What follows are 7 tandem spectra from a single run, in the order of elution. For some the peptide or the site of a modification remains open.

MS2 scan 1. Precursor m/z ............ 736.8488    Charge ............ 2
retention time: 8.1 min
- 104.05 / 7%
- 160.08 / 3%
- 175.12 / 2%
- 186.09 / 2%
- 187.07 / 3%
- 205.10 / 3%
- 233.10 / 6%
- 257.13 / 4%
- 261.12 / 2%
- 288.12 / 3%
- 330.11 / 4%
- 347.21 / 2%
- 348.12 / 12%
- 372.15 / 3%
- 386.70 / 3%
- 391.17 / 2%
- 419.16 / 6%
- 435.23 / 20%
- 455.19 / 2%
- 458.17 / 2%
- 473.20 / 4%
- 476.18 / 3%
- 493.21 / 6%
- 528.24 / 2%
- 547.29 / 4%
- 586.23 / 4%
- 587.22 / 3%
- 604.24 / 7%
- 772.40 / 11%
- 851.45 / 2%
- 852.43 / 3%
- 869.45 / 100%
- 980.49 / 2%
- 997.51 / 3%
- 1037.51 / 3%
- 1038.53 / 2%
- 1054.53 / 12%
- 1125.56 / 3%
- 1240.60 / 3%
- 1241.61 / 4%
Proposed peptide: MTDAGQPPQAEATR, 99%
Annotated peaks:
| m/z | ion |
|---|---|
| 104.05 | immonium M |
| 175.12 | y_1 |
| 186.09 | internal-GQ |
| 187.07 | internal-DA |
| 205.10 | a_2 |
| 233.10 | b_2 |
| 257.13 | internal-AGQ |
| 288.12 | internal-TDA |
| 330.11 | b_3-H2O |
| 347.21 | y_3 |
| 348.12 | b_3 |
| 372.15 | internal-DAGQ |
| 386.70 | y_7 2+ |
| 391.17 | a_4 |
| 419.16 | b_4 |
| 435.23 | y_8 2+ |
| 458.17 | b_5-H2O |
| 476.18 | b_5 |
| 547.29 | y_5 |
| 586.23 | b_6-H2O |
| 587.22 | b_6-NH3 |
| 604.24 | b_6 |
| 772.40 | y_7 |
| 851.45 | y_8-H2O |
| 852.43 | y_8-NH3 |
| 869.45 | y_8 |
| 980.49 | y_9-NH3 |
| 997.51 | y_9 |
| 1037.51 | y_10-NH3 |
| 1054.53 | y_10 |
| 1125.56 | y_11 |
| 1240.60 | y_12 |
| 1241.61 | y_12 iso1 |

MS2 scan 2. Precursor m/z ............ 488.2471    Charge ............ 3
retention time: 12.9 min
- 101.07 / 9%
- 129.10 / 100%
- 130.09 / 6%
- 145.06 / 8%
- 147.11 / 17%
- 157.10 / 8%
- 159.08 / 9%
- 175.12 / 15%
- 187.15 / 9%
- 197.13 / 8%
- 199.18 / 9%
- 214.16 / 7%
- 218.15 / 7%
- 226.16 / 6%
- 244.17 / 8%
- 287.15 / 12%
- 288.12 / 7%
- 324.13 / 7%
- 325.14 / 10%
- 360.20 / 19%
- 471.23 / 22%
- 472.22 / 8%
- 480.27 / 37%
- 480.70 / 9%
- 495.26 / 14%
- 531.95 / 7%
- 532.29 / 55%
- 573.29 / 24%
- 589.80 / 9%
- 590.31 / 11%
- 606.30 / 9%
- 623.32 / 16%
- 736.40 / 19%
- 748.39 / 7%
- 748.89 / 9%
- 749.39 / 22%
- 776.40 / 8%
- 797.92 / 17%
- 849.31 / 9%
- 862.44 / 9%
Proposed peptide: SGGIKFADNPEEAK, 90%
Annotated peaks:
| m/z | ion |
|---|---|
| 129.10 | y_1-H2O |
| 130.09 | y_1-NH3 |
| 145.06 | b_2 |
| 147.11 | y_1 |
| 218.15 | y_2 |
| 287.15 | y_5 2+ |
| 573.29 | y_5 |
| 776.40 | b_8 |

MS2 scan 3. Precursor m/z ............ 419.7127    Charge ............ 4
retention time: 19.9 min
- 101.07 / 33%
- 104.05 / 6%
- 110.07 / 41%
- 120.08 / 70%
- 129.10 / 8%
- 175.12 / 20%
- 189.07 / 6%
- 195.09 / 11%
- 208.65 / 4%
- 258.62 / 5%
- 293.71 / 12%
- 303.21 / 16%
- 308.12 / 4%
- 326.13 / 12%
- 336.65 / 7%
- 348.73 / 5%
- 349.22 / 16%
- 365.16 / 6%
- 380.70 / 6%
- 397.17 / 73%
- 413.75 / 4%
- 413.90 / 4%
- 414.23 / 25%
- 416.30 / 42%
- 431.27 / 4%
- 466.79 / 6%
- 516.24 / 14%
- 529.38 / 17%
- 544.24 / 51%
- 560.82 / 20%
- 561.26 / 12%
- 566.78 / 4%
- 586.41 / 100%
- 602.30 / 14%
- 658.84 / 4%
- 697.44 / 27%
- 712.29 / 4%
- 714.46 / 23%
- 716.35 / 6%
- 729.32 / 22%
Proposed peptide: MLDLAEKDGRDWAR, 90%
Annotated peaks:
| m/z | ion |
|---|---|
| 104.05 | immonium M |
| 175.12 | y_1 |
| 380.70 | y_6 2+ |
| 414.23 | y_3-H2O |
| 566.78 | y_9 2+ |
| 602.30 | y_10 2+ |
| 658.84 | y_11 2+ |
| 716.35 | y_12 2+ |
Likely co-fragmented peptide: HGMAFQGLLKR, 3+, precursor 419.90. Ions: b_2 195.09, y_2 303.21, b_3 326.13, b_4 397.17, y_3 416.30, y_4 529.38, b_5 544.24, y_5 586.41, y_6 714.46, b_7 729.32

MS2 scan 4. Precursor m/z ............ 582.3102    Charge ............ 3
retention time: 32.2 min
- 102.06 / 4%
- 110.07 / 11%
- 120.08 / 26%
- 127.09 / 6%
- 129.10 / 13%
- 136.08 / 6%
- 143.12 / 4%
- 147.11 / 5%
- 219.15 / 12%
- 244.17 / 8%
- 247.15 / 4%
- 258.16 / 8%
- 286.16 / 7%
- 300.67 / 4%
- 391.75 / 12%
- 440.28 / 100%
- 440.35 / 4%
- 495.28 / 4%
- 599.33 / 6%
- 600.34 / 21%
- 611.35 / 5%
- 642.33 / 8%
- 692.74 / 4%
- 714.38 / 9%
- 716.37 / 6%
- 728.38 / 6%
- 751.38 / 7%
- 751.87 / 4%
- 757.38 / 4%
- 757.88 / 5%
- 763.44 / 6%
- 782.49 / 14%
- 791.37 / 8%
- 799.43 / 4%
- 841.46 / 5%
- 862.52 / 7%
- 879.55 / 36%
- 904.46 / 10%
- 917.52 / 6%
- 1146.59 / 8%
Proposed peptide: FDDRVTGLLEHFAPK, 99%
Annotated peaks:
| m/z | ion |
|---|---|
| 102.06 | immonium E |
| 110.07 | immonium H |
| 120.08 | immonium F |
| 129.10 | y_1-H2O |
| 147.11 | y_1 |
| 244.17 | y_2 |
| 599.33 | y_5 |
| 642.33 | b_11 2+ |
| 728.38 | y_6 |
| 751.38 | b_13 2+ |
| 791.37 | b_7 |
| 799.43 | y_14 2+ |
| 841.46 | y_7 |
| 904.46 | b_8 |
| 1146.59 | b_10 |

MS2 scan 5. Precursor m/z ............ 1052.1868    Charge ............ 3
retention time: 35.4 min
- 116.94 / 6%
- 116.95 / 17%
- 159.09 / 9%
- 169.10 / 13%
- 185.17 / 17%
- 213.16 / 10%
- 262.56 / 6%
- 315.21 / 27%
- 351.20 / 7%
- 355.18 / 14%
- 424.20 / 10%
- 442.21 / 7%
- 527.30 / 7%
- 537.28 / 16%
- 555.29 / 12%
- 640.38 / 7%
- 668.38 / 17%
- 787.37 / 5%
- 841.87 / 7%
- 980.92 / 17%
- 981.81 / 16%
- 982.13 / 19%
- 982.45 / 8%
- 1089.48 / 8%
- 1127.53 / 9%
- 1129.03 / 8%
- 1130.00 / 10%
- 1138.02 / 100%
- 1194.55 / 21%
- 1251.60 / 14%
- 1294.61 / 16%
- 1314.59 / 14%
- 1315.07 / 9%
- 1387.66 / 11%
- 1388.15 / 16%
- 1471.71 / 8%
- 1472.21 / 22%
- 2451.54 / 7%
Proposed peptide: GITLAAGDVVVGMDVAGESGDLLTMTENGYAK, 55%
Annotated peaks:
| m/z | ion |
|---|---|
| 1127.53 | y_10 |
| 1314.59 | y_26 2+ |

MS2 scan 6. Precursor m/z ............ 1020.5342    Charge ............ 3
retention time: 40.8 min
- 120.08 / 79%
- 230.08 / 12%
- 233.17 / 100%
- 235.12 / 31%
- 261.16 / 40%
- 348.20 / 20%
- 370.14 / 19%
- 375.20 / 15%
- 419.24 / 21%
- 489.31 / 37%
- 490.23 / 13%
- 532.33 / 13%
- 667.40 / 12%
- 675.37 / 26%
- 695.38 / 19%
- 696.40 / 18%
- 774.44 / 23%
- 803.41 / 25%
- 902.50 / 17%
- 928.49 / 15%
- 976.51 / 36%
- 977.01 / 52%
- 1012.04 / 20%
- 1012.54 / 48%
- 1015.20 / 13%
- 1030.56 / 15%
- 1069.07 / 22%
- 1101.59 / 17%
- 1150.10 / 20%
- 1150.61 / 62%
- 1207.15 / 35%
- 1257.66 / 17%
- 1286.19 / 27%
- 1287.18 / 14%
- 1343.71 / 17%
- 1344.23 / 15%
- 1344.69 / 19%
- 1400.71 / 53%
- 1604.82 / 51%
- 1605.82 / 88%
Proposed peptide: FLNDGTIYIAPHLPGWYAQQVADGTLAK, 90%
Annotated peaks:
| m/z | ion |
|---|---|
| 120.08 | immonium F |
| 230.08 | internal-ND |
| 233.17 | a_2 |
| 235.12 | internal-PH |
| 261.16 | b_2 |
| 375.20 | b_3 |
| 419.24 | internal-IAPH |
| 489.31 | y_5 |
| 490.23 | b_4 |
| 675.37 | y_7 |
| 774.44 | y_8 |
| 902.50 | y_9 |
| 976.51 | y_18 2+ |
| 977.01 | y_18 2+ iso1 |
| 1012.04 | y_19 2+ |
| 1012.54 | y_10-H2O |
| 1030.56 | y_10 |
| 1101.59 | y_11 |
| 1150.10 | y_21 2+ |
| 1604.82 | y_15 |
| 1605.82 | y_15 iso1 |

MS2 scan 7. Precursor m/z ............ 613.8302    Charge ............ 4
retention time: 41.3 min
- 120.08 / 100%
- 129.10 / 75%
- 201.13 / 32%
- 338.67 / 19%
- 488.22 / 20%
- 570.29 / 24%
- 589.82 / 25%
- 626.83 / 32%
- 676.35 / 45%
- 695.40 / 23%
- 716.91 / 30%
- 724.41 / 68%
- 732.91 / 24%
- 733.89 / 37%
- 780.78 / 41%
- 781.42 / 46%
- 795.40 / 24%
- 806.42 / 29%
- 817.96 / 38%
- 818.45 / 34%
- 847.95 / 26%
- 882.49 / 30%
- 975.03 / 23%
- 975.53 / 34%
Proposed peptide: SGFVIGEGAGILVLEAAEHAEARR, 90%
Annotated peaks:
| m/z | ion |
|---|---|
| 120.08 | immonium F |
| 570.29 | y_10 2+ |
| 626.83 | y_11 2+ |
| 724.41 | y_13-NH3 2+ |
| 732.91 | y_13 2+ |
| 817.96 | y_15 2+ |
| 975.03 | y_19 2+ |
| 975.53 | y_19 2+ iso1 |

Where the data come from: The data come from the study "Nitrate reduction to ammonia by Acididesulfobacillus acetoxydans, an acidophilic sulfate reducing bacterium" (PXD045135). Sample origin: Acididesulfobacillus acetoxydans. Sample details: strain: DSM 29876; material: cells; medium: anoxic basal medium with glycerol and yeast extract; time: mid-exponential phase; treatment: nitrate as electron acceptor (20 mM nitrate). Enzymatic digestion was performed using trypsin. The instrument was Orbitrap Exploris 480, and the fragmentation method was HCD.